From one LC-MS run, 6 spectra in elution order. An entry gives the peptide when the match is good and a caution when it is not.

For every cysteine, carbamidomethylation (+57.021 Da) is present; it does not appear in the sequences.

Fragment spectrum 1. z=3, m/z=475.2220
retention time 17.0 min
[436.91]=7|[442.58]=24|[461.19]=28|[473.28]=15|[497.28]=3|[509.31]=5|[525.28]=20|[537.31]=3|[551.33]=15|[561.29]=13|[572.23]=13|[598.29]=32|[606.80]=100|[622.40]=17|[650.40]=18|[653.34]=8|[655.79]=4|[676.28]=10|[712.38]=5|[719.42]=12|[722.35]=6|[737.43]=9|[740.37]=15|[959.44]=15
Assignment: IPRPSVSQGCS(ph)R
ID confidence: 99%
PTMs: phosphorylation on S11
Intensity explained: 57%
Neutral mass: 1422.644 Da
Peak assignments:
| m/z | ion |
|---|---|
| 461.19 | y4-H3PO4 |
| 551.33 | b5 |
| 606.80 | y11-H3PO4^2+ |
| 622.40 | a6 |
| 650.40 | b6 |
| 655.79 | y11^2+ |
| 676.28 | y6-H3PO4 |
| 719.42 | b7-H2O |
| 737.43 | b7 |
| 959.44 | y9-H3PO4 |

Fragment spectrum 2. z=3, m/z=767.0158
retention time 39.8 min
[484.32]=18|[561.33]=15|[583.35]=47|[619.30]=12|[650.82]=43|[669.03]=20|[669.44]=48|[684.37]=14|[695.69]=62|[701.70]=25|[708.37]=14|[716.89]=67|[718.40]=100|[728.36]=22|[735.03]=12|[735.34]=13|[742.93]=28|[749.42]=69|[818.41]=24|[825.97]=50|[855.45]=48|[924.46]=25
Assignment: none found
Neutral mass: 2298.026 Da

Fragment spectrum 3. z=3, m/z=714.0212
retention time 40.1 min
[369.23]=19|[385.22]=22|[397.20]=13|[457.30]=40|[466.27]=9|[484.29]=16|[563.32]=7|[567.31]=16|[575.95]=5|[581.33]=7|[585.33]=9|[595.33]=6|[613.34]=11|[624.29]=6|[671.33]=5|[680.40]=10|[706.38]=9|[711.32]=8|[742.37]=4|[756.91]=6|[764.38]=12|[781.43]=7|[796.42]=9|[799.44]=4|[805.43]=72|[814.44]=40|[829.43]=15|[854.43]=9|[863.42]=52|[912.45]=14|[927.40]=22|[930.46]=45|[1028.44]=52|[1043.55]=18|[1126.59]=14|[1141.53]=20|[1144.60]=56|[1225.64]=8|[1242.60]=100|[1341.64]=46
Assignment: none found
Neutral mass: 2139.042 Da

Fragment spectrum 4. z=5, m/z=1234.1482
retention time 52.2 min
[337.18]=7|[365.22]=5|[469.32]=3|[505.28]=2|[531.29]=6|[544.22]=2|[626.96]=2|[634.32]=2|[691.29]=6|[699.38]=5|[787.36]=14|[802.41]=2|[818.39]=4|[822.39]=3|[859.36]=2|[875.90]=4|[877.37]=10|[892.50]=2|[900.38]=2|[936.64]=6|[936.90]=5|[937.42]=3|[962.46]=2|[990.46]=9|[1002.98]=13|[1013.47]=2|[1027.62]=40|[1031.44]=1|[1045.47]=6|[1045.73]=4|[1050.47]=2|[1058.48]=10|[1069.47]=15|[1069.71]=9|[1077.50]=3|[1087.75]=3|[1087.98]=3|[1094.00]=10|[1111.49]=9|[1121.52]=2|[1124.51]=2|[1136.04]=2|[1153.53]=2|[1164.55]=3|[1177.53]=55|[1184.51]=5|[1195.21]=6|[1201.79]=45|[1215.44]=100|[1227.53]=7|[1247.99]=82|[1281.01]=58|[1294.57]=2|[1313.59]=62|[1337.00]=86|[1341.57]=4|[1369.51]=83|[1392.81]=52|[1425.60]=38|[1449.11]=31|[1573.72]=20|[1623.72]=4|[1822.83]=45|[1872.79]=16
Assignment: no reliable match
Neutral mass: 6165.705 Da

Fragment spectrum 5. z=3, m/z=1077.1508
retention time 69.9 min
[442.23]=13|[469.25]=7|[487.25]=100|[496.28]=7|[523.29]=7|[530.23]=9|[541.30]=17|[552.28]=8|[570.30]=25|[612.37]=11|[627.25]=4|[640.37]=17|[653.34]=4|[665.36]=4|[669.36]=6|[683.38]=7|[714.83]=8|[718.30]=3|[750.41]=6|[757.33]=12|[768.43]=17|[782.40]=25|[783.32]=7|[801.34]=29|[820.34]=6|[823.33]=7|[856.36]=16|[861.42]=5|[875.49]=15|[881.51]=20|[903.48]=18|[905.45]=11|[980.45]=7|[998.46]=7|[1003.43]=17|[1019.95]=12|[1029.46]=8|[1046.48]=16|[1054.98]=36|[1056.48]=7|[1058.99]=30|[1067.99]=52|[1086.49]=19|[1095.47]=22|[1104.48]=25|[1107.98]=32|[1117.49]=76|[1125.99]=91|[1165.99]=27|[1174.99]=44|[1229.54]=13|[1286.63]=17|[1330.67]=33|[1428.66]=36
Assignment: not identified
Neutral mass: 3228.431 Da

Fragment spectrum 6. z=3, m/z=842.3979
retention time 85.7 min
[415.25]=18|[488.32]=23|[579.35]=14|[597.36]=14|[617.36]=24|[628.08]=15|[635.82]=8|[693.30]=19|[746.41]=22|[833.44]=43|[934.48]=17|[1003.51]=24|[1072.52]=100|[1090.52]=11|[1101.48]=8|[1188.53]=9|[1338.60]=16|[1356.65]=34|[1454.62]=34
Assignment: SILTSLLLNSS(ph)QSS(ph)TSEETVLR
ID confidence: 25%
Alternatives: SILTS(ph)LLLNSSQSS(ph)TSEETVLR (20%); SILTSLLLNS(ph)SQSS(ph)TSEETVLR (15%); S(ph)ILTSLLLNSSQSS(ph)TSEETVLR (10%)
Neutral mass: 2524.172 Da
Peak assignments, assuming the first:
| m/z | ion |
|---|---|
| 415.25 | b4 |
| 488.32 | y4 |
| 597.36 | b6-H2O |
| 617.36 | y5 |
| 693.30 | y12-H3PO4^2+ |
| 746.41 | y6 |
| 833.44 | y7 |
| 934.48 | y8 |
| 1003.51 | y9-H3PO4 |
| 1090.52 | y10-H3PO4 |
| 1101.48 | y9 |
| 1188.53 | y10 |

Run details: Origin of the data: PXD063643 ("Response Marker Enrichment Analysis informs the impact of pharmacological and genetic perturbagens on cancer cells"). Species of origin: Homo sapiens. Experimental condition: strain: P31/FUJ; material: acute myeloid leukaemia cell line cells; health: acute myeloid leukaemia; treatment: cytarabine; dose: 2 µM; time: 2 h; extract: phosphopeptide enrichment (TiO2). Enzyme: trypsin. The instrument used was Q Exactive.